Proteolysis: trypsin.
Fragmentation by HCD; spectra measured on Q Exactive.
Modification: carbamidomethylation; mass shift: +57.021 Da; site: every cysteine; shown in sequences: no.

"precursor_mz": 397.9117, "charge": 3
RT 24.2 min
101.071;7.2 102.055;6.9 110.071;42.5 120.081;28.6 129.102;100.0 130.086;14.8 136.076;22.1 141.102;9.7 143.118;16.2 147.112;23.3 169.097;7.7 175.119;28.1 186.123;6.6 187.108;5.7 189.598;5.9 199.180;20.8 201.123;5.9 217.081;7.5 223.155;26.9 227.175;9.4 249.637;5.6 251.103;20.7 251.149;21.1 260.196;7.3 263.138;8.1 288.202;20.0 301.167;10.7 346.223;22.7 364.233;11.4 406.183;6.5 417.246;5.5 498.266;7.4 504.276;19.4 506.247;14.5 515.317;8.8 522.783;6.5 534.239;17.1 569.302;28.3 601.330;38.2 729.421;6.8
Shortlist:
- HILVKPSEIR, 99%
Mods: none
Molecular formula: C54H94N16O14
Calculated monoisotopic mass: 1190.7135 Da
Error: -0.2 ppm
Intensity explained: 38%
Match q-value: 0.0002
Observed mass: 1190.713 Da
Ions assigned:
m/z 102.06: imm E
m/z 110.07: imm H
m/z 175.12: y1
m/z 223.16: a2
m/z 251.15: b2
m/z 288.20: y2
m/z 301.17: y5 2+
m/z 346.22: b3-H2O
m/z 364.23: b3
m/z 417.25: y3
m/z 504.28: y4
m/z 601.33: y5
m/z 729.42: y6